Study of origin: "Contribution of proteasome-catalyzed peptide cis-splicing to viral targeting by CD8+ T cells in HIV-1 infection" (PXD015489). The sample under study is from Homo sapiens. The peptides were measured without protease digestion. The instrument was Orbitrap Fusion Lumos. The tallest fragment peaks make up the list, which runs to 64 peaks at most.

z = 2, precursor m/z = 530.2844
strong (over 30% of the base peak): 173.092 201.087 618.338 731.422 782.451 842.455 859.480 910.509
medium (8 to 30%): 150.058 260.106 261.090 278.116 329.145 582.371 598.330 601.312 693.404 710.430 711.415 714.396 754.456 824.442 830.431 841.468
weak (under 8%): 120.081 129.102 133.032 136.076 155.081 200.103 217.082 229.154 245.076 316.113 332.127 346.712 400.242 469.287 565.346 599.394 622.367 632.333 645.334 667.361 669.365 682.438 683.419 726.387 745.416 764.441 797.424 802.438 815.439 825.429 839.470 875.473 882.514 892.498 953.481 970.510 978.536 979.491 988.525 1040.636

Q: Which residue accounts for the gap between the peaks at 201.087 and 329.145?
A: The distance between the peaks is 128.058, which fits the residue mass of glutamine (Q), 128.059.

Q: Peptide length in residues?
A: The peptide is 9 residues long.

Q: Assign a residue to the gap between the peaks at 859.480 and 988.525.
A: The residue matching the gap of 129.045 is glutamate (E), residue mass 129.043.

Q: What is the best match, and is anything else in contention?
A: AEQIRLAQM
Certainty: 99%

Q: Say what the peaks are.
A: 150.058 y1 | 173.092 a2 | 200.103 int AQ | 201.087 b2 | 260.106 y2-H2O | 261.090 y2-NH3 | 278.116 y2 | 329.145 b3 | 332.127 y3-NH3 | 469.287 int RLAQ | 598.330 b5 | 601.312 y5-NH3 | 618.338 y5 | 683.419 a6 | 693.404 b6-H2O | 711.415 b6 | 714.396 y6-NH3 | 731.422 y6 | 754.456 a7 | 764.441 b7-H2O | 782.451 b7 | 842.455 y7-NH3 | 859.480 y7 | 882.514 a8 | 892.498 b8-H2O | 910.509 b8 | 970.510 y8-H2O | 988.525 y8

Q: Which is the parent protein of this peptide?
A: Ubiquitin-associated protein 2-like (UBAP2L, Q14157), residues 33 to 41.

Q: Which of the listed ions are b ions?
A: b2, b3, b5, b6, b7 and b8.

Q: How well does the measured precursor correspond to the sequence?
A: Calculated m/z: 530.2844; error: 0.0 ppm.

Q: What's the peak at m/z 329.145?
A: m/z 329.145 represents b3, namely the first 3 residues (AEQ), charge 1+.